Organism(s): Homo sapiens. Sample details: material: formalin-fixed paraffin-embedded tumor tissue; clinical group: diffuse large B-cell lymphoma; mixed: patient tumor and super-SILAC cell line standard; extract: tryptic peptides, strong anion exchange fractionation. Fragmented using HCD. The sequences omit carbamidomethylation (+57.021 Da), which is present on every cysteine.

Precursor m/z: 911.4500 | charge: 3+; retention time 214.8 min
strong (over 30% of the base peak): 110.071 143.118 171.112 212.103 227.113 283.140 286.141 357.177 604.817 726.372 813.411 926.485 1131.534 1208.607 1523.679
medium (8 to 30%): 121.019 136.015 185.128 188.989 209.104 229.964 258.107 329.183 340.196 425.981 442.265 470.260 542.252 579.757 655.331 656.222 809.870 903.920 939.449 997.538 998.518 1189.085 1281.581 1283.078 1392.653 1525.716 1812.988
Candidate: VADALTNAVAHVDDMPNALSALSDLHA as its M+1 isotope - good, 90%
Modifications: none
Cleavages seen: 14 of 26
Source protein: Hemoglobin subunit alpha (HBA1, P69905)
Fragment matches:
110.071	imm H
143.118	a2
171.112	b2
185.128	internal AL
209.104	y2-H2O
212.103	internal PN
227.113	y2
258.107	internal ADA
283.140	internal PNA
286.141	b3
329.183	a4
340.196	y3
357.177	b4
442.265	a5
470.260	b5
542.252	y5
604.817	y12++
655.331	y6
726.372	y7
813.411	y8
926.485	b10
997.538	y10
1131.534	y22++
1208.607	y12
1392.653	b14